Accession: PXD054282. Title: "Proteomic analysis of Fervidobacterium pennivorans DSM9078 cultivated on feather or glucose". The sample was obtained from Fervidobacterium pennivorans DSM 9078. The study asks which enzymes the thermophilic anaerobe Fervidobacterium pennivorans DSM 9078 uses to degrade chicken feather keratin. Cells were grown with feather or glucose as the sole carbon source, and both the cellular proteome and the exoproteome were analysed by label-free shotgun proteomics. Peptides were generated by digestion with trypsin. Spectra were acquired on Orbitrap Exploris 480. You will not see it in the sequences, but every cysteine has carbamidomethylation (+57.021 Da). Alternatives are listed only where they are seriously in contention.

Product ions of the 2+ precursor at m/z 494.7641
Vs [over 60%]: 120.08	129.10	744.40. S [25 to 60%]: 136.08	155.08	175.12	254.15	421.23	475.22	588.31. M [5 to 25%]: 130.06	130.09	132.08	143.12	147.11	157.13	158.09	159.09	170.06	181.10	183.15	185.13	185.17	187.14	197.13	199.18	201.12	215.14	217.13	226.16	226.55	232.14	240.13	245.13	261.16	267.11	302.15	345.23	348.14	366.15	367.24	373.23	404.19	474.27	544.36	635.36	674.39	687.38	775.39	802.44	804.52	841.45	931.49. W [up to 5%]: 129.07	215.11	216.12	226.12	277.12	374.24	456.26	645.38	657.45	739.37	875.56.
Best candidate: FPGVLANDR
Match probability: 0.99
Modified residues: none
Chemical formula: C44H69N13O13
Calculated mass: 987.5138 Da
Precursor mass error: -0.1 ppm
Share of listed intensity explained: 53%
Protein's organism: Fervidobacterium pennivorans
Order taken from the database: N7-D8
Peak identities: 120.08 -> F immonium; 744.40 -> y7; 588.31 -> y5; 421.23 -> y8^2; 175.12 -> y1; 155.08 -> internal PG; 475.22 -> y4; 254.15 -> internal PGV; 841.45 -> y8; 687.38 -> y6; 217.13 -> a2; 302.15 -> b3; 245.13 -> b2; 185.13 -> internal LA; 158.09 -> y1-17; 404.19 -> y3; 157.13 -> internal LA-28; 367.24 -> internal PGVL